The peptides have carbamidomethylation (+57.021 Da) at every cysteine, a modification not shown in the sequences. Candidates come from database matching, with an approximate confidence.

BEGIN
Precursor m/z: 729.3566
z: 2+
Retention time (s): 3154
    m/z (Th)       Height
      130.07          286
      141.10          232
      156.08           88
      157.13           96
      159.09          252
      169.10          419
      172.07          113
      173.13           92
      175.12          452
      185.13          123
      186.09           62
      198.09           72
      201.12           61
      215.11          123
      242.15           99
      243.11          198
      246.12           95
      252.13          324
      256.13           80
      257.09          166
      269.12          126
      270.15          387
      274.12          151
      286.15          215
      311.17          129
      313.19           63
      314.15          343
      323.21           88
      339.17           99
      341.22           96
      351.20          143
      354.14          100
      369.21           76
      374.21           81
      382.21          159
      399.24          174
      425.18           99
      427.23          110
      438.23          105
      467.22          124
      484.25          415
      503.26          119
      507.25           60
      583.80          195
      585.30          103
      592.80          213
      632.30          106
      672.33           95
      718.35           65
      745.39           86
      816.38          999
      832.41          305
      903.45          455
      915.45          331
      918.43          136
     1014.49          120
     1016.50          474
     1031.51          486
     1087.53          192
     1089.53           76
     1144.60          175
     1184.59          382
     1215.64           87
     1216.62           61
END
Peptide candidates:
1) WSPATVSGSTPPDR (confidence 0.99)
Mods: none
Elemental formula: C63H96N18O22
Explained intensity: 44%
Backbone bonds with an ion: 9 of 13
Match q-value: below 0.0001
Interpreted peaks: {"159.09": "imm W", "175.12": "y1+", "246.12": "a2+", "252.13": "int PAT-H2O", "256.13": "int SPA", "270.15": "int PAT", "274.12": "b2+", "369.21": "int PATV", "467.22": "y4-NH3+", "484.25": "y4+", "583.80": "y12-H2O++", "585.30": "y5+", "592.80": "y12++", "672.33": "y6+", "816.38": "y8+", "915.45": "y9+", "1016.50": "y10+", "1087.53": "y11+", "1184.59": "y12+"}

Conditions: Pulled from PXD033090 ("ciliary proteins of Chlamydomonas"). Sample origin: Chlamydomonas reinhardtii. Experimental condition: strain: 21gr (CC-1690, mt+); genotype: wild type; material: cilia. Proteolytic enzyme: trypsin. MS2 spectra: HCD, acquired on Q Exactive HF.